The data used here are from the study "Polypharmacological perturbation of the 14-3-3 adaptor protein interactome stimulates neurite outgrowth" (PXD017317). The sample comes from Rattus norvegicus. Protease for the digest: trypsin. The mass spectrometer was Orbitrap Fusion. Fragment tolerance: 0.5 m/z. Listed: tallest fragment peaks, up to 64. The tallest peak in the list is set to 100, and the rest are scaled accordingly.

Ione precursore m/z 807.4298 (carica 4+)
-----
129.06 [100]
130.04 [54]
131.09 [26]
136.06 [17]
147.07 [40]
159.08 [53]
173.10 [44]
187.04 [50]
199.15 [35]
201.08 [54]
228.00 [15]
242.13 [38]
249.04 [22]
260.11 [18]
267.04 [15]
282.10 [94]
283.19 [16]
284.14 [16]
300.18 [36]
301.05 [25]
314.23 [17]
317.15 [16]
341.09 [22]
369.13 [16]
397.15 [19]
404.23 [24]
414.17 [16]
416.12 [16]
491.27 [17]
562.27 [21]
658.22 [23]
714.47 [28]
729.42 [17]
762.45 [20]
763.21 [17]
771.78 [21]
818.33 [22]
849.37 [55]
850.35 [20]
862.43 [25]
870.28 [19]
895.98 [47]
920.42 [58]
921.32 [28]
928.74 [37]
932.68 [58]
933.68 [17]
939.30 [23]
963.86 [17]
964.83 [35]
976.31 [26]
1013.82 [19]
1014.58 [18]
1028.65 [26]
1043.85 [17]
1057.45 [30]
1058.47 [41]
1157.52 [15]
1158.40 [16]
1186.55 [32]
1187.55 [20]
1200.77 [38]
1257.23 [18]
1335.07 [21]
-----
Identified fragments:
147.07 y1
260.11 y2
317.15 y3
404.23 y4
491.27 y5
562.27 y6
762.45 y8
849.37 y9
920.42 y10
1057.45 y11
1186.55 y12
928.74 y18^2
963.86 y19^2
1028.65 y20^2
1157.52 y22^2
1200.77 y23^2
1257.23 y24^2
895.98 y26^3
187.04 b2
300.18 b3
129.06 y1-H2O
242.13 y2-H2O
159.08 a2
282.10 b3-H2O or y6^2
714.47 y14^2 or b7
771.78 y15^2 or y22^3
850.35 y9 M+1
921.32 y10 M+1
1187.55 y12 M+1
Interpretation: VSLLQ[Deamidated]GDLSEKEASLLDLKEHASSLASSGLK
ID confidence: 0.40
Other candidates: VSLLQGDLSEKEASLLDLKEHASSLASSGLK as its M+1 isotope (0.35)
Deamidation and a 13C precursor both add about 1 Da.
Neutral mass: 3225.690 Da